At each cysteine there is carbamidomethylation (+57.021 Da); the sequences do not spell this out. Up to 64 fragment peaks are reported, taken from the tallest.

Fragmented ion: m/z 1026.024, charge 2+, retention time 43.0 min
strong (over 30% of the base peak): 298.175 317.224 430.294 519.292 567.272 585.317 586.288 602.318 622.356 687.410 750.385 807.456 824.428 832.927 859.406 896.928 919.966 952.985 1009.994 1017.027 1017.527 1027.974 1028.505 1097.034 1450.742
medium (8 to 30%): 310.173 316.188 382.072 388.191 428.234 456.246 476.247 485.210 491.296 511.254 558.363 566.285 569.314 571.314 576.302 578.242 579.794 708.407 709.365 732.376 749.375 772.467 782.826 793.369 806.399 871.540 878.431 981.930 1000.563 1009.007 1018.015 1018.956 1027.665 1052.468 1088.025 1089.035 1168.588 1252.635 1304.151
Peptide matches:
- TTIASQFGMNEALEQLGIK, 99%
Bonds covered: 11 of 18
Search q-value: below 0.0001
Precursor neutral mass: 2050.033 Da
Assigned peaks: 298.18: b3-H2O, 316.19: b3, 317.22: y3, 430.29: y4, 456.25: b5-H2O, 558.36: y5, 602.32: b6, 687.41: y6, 749.38: b7, 806.40: b8, 832.93: y15++, 871.54: y8, 1000.56: y9, 1017.03: prec-H2O++, 1017.53: prec-NH3++

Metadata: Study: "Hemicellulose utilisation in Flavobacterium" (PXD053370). This one is from Flavobacterium sp. F52. Conditions of this sample: strain: DSM2064 (UW101); material: whole cells; medium: minimal A medium with xyloglucan. Digestion: trypsin. The measurements were made on Orbitrap Fusion.